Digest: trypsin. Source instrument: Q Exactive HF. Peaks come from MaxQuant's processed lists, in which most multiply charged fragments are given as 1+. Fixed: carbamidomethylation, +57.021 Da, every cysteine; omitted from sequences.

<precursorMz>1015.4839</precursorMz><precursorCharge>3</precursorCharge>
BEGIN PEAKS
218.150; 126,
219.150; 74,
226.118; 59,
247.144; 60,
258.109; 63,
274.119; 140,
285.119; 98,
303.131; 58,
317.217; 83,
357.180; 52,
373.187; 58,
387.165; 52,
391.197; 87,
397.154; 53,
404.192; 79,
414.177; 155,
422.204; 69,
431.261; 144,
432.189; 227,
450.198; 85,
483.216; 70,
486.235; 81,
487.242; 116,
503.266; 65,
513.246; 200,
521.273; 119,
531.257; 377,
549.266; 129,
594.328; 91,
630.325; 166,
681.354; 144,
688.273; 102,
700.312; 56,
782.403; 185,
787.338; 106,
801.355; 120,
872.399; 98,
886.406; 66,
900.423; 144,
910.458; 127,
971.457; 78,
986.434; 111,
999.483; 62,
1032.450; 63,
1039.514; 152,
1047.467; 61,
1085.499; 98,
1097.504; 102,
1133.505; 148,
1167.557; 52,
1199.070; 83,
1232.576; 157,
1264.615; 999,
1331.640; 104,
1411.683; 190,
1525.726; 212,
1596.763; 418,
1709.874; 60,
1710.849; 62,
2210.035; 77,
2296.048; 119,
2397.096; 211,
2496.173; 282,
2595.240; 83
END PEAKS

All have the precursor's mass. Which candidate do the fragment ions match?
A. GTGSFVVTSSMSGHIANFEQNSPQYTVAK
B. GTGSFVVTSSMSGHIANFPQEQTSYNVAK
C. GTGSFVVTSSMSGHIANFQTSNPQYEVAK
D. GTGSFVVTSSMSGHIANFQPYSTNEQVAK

B, sequence GTGSFVVTSSMSGHIANFPQEQTSYNVAK.

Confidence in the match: very strong, 99%
Ions assigned: y2 at 218.15, y3 at 317.22, y4 at 431.26, y5 at 594.33, y6 at 681.35, y7 at 782.40, y8 at 910.46, y9 at 1039.51, y10 at 1167.56, y11 at 1264.62, y12 at 1411.68, y13 at 1525.73, y14 at 1596.76, y15 at 1709.87, y21 at 2296.05, y22 at 2397.10, y22++ at 1199.07, y23 at 2496.17, y24 at 2595.24, b4 at 303.13, b5 at 450.20, b6 at 549.27, b4-H2O at 285.12, b5-H2O at 432.19, b6-H2O at 531.26, b7-H2O at 630.33, a5 at 422.20, a6 at 521.27, FV-CO internal at 219.15, PQ internal at 226.12, FV internal at 247.14, QE internal at 258.11, FPQ internal at 373.19, GSFV internal at 391.20, PQEQ internal at 483.22